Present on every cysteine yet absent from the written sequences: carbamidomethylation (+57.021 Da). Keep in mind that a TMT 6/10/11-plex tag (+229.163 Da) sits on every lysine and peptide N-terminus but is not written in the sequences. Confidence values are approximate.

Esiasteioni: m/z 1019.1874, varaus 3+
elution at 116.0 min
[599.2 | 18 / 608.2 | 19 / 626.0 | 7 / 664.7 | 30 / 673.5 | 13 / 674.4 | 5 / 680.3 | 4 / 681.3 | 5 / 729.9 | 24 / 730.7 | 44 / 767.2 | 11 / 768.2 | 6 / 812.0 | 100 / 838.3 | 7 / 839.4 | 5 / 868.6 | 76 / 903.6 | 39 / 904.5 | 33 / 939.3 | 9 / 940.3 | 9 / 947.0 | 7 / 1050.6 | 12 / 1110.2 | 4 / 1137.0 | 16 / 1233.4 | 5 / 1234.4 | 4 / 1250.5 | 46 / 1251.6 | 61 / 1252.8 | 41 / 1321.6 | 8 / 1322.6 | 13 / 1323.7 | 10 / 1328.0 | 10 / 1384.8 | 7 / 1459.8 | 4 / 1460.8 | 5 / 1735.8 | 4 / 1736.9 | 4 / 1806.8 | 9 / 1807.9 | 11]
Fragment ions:
ion	m/z
b4-NH3	608.2
y11++	626.0
b10++	673.5
y5	680.3
b11++	729.9
y6	767.2
b14++	903.6
y8	939.3
y11-NH3	1233.4
y11-NH3 isotope	1234.4
y11	1250.5
y12	1321.6
Leading candidate: LPQGCAEQTMIYLAPTLTASNYLDR
Reliability: probable
Competing matches: none in contention
Molecular formula: C131[13C]4H216N33[15N]O42S2
Theoretical neutral mass: 3054.5357 Da
Precursor mass error: +1.5 ppm
Bond coverage: 7 of 24
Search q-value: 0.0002
Protein: Complement C4-B (C4b, P01029)
Protein's organism: Mus musculus
Measured neutral mass: 3054.540 Da
Order not fixed by the main ion series: L1-M10, Y12-L13, P15-L17, T18-A19, N21-R25

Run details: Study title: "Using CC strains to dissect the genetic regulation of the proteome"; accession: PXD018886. The sample was taken from Mus musculus. Experimental condition: material: liver; strain: Collaborative Cross inbred strains (mixed); mixed: 10 Collaborative Cross mice of both sexes plus pooled reference channel. Proteins were digested with trypsin. These are CID spectra acquired on Orbitrap Fusion Lumos. Fragment tolerance: 0.5 m/z.